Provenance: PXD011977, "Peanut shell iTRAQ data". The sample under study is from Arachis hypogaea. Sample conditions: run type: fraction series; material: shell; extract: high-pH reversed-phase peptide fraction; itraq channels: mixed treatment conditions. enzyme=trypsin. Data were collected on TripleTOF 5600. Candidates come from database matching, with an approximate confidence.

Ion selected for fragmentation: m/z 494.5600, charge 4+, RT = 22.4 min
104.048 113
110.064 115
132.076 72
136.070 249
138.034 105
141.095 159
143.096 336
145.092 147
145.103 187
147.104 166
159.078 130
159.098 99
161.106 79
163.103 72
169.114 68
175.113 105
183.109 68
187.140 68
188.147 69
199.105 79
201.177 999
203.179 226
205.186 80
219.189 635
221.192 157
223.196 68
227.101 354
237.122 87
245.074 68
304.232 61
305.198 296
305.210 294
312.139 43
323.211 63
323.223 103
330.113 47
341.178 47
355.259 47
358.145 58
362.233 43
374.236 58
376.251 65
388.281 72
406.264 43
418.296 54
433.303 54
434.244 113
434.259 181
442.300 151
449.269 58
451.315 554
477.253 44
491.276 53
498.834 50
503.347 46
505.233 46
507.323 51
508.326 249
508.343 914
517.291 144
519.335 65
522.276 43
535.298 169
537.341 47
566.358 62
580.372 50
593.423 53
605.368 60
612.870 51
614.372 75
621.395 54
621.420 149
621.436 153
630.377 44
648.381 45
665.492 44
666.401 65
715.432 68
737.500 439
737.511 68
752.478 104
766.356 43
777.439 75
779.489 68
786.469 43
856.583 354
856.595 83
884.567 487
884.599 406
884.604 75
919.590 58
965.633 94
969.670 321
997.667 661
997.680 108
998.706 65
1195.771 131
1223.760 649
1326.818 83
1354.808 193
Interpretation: [+304.2054]-K[+304.2054]FIPEMIGK[+304.2054]
Probability: 0.99
PTMs: an iTRAQ 8-plex tag on the N-terminus, an iTRAQ 8-plex tag on K1 and an iTRAQ 8-plex tag on K9 | Formula: C71[13C]21H155N20[15N]3O21S | Share of listed intensity explained: 33% | Bond coverage: 7 of 8
Peak identities:
305.210  cleaved tag
358.145  PEM internal
451.315  y1
508.343  y2
621.420  y3
737.511  b1
752.478  y4
856.583  a2
884.567  b2
969.670  a3
997.667  b3
1195.771  a5
1223.760  b5
1354.808  b6